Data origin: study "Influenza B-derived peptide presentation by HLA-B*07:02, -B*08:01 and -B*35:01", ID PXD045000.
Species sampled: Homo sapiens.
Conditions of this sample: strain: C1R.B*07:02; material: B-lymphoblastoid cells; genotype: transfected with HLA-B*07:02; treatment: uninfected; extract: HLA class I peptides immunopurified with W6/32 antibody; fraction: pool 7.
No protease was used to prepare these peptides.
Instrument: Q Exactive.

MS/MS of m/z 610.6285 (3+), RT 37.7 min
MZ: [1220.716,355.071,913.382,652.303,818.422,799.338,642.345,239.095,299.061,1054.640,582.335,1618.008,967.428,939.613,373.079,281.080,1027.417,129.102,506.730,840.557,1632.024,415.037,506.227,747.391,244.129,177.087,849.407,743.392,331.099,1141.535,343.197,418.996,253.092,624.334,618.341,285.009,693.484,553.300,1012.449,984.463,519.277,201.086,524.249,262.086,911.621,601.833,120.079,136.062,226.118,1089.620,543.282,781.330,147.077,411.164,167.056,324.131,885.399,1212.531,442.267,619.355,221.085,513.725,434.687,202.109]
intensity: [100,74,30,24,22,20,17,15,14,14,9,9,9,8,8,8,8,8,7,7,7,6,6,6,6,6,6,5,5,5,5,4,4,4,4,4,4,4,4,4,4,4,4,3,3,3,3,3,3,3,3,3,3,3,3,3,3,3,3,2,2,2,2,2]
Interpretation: DHASIQM(ox)NVAEVDKVTG
Assignment confidence: 99%
Elemental formula: C75H124N22O29S
Precursor error: +0.6 ppm
Bond coverage: 12 of 16
Protein match: Small ribosomal subunit protein eS21 (RPS21, P63220)
Organism: Homo sapiens
Precursor neutral mass: 1828.864 Da
Fragment annotation: 177.087 is y2, 519.277 is y5, 618.341 is y6, 747.391 is y7, 818.422 is y8, 253.092 is b2, 324.131 is b3, 411.164 is b4, 524.249 is b5, 652.303 is b6, 799.338 is b7, 913.382 is b8, 1012.449 is b9, 506.730 is b9²⁺, 1212.531 is b11, 849.407 is y16-NH3²⁺, 506.227 is b5-H2O, 781.330 is b7-H2O, 343.197 is VDK internal, 442.267 is VDKV internal